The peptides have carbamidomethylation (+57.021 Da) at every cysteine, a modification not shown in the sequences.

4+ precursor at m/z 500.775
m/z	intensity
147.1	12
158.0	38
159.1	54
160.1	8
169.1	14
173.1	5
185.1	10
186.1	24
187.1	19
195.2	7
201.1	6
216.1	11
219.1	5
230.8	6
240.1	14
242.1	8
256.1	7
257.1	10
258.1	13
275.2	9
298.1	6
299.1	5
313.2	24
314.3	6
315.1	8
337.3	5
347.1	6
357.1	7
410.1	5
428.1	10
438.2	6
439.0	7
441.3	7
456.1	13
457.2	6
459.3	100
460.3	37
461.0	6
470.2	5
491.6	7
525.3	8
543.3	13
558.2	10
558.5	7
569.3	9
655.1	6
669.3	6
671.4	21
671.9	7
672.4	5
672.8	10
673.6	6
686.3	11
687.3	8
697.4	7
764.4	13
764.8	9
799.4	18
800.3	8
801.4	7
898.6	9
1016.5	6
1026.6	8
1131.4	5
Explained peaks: 147.1 [y1], 275.2 [y2], 459.3 [y4], 558.2 [y5], 686.3 [y6], 799.4 [y7], 898.6 [y8], 1026.6 [y9], 671.4 [y12²⁺], 764.4 [y13²⁺], 186.1 [b2], 315.1 [b3], 257.1 [y2-H2O], 258.1 [y2-NH3], 441.3 [y4-H2O], 669.3 [y6-NH3], 569.3 [y10-H2O²⁺], 169.1 [b2-NH3], 298.1 [b3-NH3], 456.1 [b5-NH3], 158.0 [a2], 159.1 [W immonium], 460.3 [y4 13C], 800.3 [y7 13C]
Sequence: NAEGTWSVEKVIQVPSKK (99%)
Modifications: none | Molecular formula: C89H146N24O28 | Share of listed intensity explained: 59% | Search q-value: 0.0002 | Organism: Mus musculus

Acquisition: Sample source (organism): Mus musculus. The sample was digested using trypsin. The fragment scans are low resolution (about ±0.5 m/z).